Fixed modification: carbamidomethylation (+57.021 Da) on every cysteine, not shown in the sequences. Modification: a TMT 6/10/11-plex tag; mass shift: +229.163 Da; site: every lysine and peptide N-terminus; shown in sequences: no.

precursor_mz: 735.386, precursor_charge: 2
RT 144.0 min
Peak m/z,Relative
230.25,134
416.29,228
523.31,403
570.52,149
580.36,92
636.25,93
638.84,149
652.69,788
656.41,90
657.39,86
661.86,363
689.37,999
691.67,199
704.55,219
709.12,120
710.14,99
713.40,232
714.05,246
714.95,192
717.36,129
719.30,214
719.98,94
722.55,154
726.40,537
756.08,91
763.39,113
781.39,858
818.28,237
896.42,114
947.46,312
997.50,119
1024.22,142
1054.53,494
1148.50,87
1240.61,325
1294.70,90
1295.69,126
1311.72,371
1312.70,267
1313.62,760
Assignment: WGTDEEKF
Probability: 99%
Also possible: none
PTMs: only the fixed ones
Explained intensity: 42%
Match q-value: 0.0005
Protein's organism: Rattus norvegicus
Observed mass: 1468.757 Da
Identified fragments: [(416.29, "b1"), (523.31, "y2"), (689.37, "b4"), (726.40, "precursor-18^2"), (763.39, "y4-18"), (781.39, "y4"), (818.28, "b5"), (896.42, "y5"), (947.46, "b6"), (997.50, "y6"), (1054.53, "y7")]

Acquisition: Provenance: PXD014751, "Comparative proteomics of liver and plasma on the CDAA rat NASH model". Species of origin: Rattus norvegicus. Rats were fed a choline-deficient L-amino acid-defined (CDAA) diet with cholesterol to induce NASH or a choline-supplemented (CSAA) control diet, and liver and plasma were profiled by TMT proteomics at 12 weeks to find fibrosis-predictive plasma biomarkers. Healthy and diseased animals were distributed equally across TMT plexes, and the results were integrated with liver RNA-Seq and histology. Sample details: strain: Han Wistar (RjHan:WI); time: 12 weeks on diet; diet: CDAA and CSAA animals mixed in one TMT plex. Proteolysis: trypsin. MS instrument: Orbitrap Fusion Lumos | fragmentation: CID. Fragment tolerance: 0.5 m/z.